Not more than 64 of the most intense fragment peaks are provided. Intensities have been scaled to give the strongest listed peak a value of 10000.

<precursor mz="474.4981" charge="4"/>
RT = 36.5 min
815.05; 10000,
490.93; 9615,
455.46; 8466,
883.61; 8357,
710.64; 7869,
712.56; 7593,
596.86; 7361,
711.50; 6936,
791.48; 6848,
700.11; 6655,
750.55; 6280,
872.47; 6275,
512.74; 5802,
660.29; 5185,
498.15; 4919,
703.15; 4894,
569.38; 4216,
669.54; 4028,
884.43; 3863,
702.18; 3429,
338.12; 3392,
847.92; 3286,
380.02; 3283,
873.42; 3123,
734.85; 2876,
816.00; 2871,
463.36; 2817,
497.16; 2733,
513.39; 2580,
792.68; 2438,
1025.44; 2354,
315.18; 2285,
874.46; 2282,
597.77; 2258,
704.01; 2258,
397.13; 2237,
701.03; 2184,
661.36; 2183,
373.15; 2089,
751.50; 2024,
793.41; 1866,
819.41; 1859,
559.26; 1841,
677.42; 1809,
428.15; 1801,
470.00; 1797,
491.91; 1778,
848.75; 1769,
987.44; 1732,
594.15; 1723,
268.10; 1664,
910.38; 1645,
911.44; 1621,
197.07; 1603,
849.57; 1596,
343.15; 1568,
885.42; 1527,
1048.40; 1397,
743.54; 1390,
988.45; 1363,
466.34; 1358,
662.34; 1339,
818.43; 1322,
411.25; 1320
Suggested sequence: LALLMTDPDAPSRTEHK (99%)
Modified residues: none
Theoretical neutral mass: 1893.9618 Da
Matched intensity: 50%
Backbone bonds with an ion: 11 of 16
Species: Saccharomyces cerevisiae
Neutral mass: 1893.963 Da
Residues the ladder does not order: L1-A2, A10-R13, H16-K17
Explained peaks: 463.36 (y(8)++), 569.38 (y(10)++), 380.02 (y(10)+++), 677.42 (y(12)++), 268.10 (z(2)), 397.13 (z(3)), 498.15 (z(4)), 455.46 (z(8)++), 512.74 (z(9)++), 669.54 (z(12)++), 734.85 (z(13)++), 791.48 (z(14)++), 847.92 (z(15)++), 411.25 (b(4)), 315.18 (c(3)), 428.15 (c(4)), 559.26 (c(5)), 660.29 (c(6)), 872.47 (c(8)), 987.44 (c(9)), 700.11 (c(13)++), 750.55 (c(14)++), 815.05 (c(15)++), 497.16 (y(4)-NH3), 883.61 (c(16)++ or z(16)++), 470.00 (parent-H2O++++)

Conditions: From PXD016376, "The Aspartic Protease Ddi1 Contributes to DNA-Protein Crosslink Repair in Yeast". The sample analysed here came from Saccharomyces cerevisiae. The study asks whether the conserved aspartic protease Ddi1 helps repair DNA-protein crosslinks in budding yeast. Chromatin from yeast lacking WSS1 and DDI1, complemented with either wild-type DDI1 or the protease-dead ddi1-D220A and treated with hydroxyurea, was compared by SILAC proteomics. Conditions of this sample: material: chromatin fraction. Proteolytic enzyme: trypsin. Mass spectrometer: Orbitrap Fusion. Fragmentation method: EThcD. Expect fragment mass errors of up to 0.5 m/z.